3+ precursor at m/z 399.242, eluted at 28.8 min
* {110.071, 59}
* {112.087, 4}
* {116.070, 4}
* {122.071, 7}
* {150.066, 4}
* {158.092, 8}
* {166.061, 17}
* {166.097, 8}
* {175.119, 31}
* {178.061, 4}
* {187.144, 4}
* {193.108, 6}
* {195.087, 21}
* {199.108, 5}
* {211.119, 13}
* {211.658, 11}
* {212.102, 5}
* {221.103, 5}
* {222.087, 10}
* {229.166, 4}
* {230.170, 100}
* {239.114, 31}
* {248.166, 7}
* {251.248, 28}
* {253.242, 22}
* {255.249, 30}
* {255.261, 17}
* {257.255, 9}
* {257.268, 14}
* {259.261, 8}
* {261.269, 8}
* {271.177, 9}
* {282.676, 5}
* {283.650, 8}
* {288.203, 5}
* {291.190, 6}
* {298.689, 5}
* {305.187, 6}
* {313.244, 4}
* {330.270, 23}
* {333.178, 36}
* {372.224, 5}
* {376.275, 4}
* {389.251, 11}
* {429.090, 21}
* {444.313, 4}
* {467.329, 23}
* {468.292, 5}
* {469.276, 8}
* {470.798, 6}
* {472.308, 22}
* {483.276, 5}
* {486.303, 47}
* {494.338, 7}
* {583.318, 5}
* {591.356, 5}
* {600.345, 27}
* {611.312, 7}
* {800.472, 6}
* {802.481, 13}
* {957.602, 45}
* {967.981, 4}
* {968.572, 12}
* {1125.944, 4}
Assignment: THK[+229.1629]NPTLR
ID confidence: almost certain, 99%
Runners-up: n/a
Elemental formula: C49[13C]4H91N16[15N]O14
Calculated mass: 1194.7036 Da
Intensity explained: 47%
Bonds covered: 6 of 7
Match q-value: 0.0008
Source protein: Adenylyl cyclase-associated protein (A0A3Q2D8C3)
Location: 279-286
Protein's organism: Cyprinodon variegatus
Observed mass: 1194.704 Da
Order taken from the database: T1-H2
Fragment assignments: y1 = 175.119, y2 = 288.203, y3 = 389.251, y4 = 486.303, y5 = 600.345, y6 = 957.602, b2 = 239.114, b3²⁺ = 298.689, y1-NH3 = 158.092, y2-NH3 = 271.177, y3-NH3 = 372.224, y4-H2O = 468.292, y4-NH3 = 469.276, y5-NH3 = 583.318, b2-H2O = 221.103, a2 = 211.119, immonium H = 110.071, immonium R-NH3 = 112.087, tag ion = 230.170

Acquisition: The origin of the sample is Cyprinodon variegatus. Cleaved with trypsin. Spectra from LTQ Orbitrap Elite.